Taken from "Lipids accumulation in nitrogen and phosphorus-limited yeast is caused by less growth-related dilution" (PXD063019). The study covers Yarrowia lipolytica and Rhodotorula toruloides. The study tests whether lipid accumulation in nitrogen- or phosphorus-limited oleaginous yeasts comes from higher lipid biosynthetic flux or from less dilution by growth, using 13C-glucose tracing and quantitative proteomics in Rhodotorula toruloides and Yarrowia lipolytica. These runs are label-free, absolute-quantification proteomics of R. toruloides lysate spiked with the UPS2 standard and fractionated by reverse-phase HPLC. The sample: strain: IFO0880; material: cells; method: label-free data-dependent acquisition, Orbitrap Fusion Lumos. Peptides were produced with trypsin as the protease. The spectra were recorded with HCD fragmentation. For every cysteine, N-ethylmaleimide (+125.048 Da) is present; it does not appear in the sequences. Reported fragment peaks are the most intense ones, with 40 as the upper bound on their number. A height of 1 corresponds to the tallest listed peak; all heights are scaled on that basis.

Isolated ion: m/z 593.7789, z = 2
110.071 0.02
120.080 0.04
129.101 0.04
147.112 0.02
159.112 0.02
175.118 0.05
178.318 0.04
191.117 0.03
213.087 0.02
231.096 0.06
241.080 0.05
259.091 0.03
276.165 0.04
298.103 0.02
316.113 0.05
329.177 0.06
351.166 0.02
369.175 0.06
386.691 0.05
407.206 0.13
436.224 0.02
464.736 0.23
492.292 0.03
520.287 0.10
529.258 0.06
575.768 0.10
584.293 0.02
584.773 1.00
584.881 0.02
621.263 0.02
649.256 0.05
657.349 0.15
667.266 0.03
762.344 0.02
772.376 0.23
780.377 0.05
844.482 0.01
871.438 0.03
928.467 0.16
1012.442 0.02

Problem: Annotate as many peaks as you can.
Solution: [(110.07, "immonium H"), (175.12, "y1"), (231.10, "a2"), (241.08, "b2-H2O"), (259.09, "b2"), (276.17, "y2"), (298.10, "b3-H2O"), (316.11, "b3"), (329.18, "y5^2"), (386.69, "y6^2"), (407.21, "y3"), (436.22, "y7^2"), (464.74, "y8^2"), (520.29, "y4"), (529.26, "y9^2"), (584.77, "p-H2O^2"), (649.26, "b6-H2O"), (657.35, "y5"), (667.27, "b6"), (762.34, "b7-H2O"), (772.38, "y6"), (871.44, "y7"), (928.47, "y8"), (1012.44, "b9")]

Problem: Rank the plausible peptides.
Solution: EEGVDHIMTR
Conf.: very strong

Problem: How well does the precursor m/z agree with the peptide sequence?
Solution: Using the theoretical m/z of 593.7797, one obtains an error of -1.3 ppm.

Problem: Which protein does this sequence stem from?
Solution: Cullin-1 (AAT19DRAFT_10797, A0A2S9ZY05, Rhodotorula toruloides), residues 21 to 30 (shared; other genes: 1).